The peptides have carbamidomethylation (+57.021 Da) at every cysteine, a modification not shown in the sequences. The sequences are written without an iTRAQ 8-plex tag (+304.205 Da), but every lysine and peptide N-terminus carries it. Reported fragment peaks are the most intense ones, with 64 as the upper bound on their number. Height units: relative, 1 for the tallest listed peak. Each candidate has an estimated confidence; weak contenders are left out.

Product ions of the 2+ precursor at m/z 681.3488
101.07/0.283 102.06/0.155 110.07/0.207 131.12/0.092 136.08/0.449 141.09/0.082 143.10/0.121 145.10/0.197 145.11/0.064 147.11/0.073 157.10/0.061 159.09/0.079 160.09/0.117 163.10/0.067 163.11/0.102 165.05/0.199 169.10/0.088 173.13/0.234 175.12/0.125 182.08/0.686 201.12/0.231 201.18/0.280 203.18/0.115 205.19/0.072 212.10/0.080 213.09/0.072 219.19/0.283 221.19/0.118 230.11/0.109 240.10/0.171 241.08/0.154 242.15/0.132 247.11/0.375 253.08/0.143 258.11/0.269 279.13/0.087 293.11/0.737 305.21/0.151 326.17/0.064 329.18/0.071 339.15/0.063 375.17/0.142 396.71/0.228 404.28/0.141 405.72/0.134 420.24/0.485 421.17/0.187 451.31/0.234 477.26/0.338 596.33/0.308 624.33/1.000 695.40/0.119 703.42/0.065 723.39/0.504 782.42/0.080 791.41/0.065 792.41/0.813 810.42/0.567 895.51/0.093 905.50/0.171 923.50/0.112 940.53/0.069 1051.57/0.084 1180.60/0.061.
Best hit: DGFVSLQEY (prob. 0.99)
Modified residues: only the fixed ones
Monoisotopic mass: 1360.6818 Da
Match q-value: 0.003
Source protein: Spectrin alpha chain (C7M84_018870, A0A3R7LUE4)
Location: 2325-2333
Observed mass: 1360.683 Da
Order not fixed by the main ion series: none
Ion assignments:
101.07/0.283(imm(Q)) 102.06/0.155(imm(E)) 110.07/0.207(none) 131.12/0.092(none) 136.08/0.449(imm(Y)) 141.09/0.082(none) 143.10/0.121(none) 145.10/0.197(none) 145.11/0.064(none) 147.11/0.073(none) 157.10/0.061(none) 159.09/0.079(none) 160.09/0.117(none) 163.10/0.067(none) 163.11/0.102(none) 165.05/0.199(none) 169.10/0.088(none) 173.13/0.234(SL-CO internal) 175.12/0.125(none) 182.08/0.686(y1) 201.12/0.231(SL internal) 201.18/0.280(none) 203.18/0.115(none) 205.19/0.072(none) 212.10/0.080(none) 213.09/0.072(none) 219.19/0.283(none) 221.19/0.118(none) 230.11/0.109(none) 240.10/0.171(none) 241.08/0.154(none) 242.15/0.132(LQ internal) 247.11/0.375(none) 253.08/0.143(none) 258.11/0.269(none) 279.13/0.087(none) 293.11/0.737(y2-H2O) 305.21/0.151(none) 326.17/0.064(none) 329.18/0.071(SLQ internal) 339.15/0.063(none) 375.17/0.142(none) 396.71/0.228(none) 404.28/0.141(none) 405.72/0.134(none) 420.24/0.485(b1) 421.17/0.187(y3-H2O) 451.31/0.234(none) 477.26/0.338(b2) 596.33/0.308(a3) 624.33/1.000(b3) 695.40/0.119(a4) 703.42/0.065(none) 723.39/0.504(b4) 782.42/0.080(a5) 791.41/0.065(none) 792.41/0.813(b5-H2O) 810.42/0.567(b5) 895.51/0.093(a6) 905.50/0.171(b6-H2O) 923.50/0.112(b6) 940.53/0.069(none) 1051.57/0.084(b7) 1180.60/0.061(b8).

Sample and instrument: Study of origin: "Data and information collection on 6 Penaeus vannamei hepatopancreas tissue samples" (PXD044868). The sample material stems from Penaeus vannamei. Experimental condition: material: hepatopancreas; treatment: white spot syndrome virus infection; time: 12 h post infection. Digested with trypsin. Acquired on Q Exactive HF.